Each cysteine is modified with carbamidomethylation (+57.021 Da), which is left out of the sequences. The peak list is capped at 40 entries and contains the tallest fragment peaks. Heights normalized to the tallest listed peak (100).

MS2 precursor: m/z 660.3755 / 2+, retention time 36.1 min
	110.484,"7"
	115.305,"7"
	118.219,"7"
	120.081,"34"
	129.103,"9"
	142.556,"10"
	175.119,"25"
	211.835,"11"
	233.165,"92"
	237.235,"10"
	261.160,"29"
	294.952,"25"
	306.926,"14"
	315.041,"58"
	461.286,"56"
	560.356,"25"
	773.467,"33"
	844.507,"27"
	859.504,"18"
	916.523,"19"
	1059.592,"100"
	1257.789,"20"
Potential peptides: {"LFGSAANVVSAKR": "confident"}
Modified residues: none
Calculated mass: 1318.7357 Da
Cleavages seen: 6 of 12
Protein: E3 SUMO-protein ligase ZBED1 (ZBED1, O96006)
Precursor neutral mass: 1318.736 Da
Stretches of unproven order: L1-F2, G3-A5, N7-V8, S10-K12
Ions assigned: 175.119 y1 +R, 461.286 y4 +SAK, 560.356 y5 +V, 773.467 y7 +NV, 844.507 y8 +A, 1059.592 y11 +GSA, 261.160 b2 +LF, 233.165 a2, 120.081 imm(F)

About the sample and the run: Species of origin: Homo sapiens. The digestion used trypsin. Fragmentation method: HCD.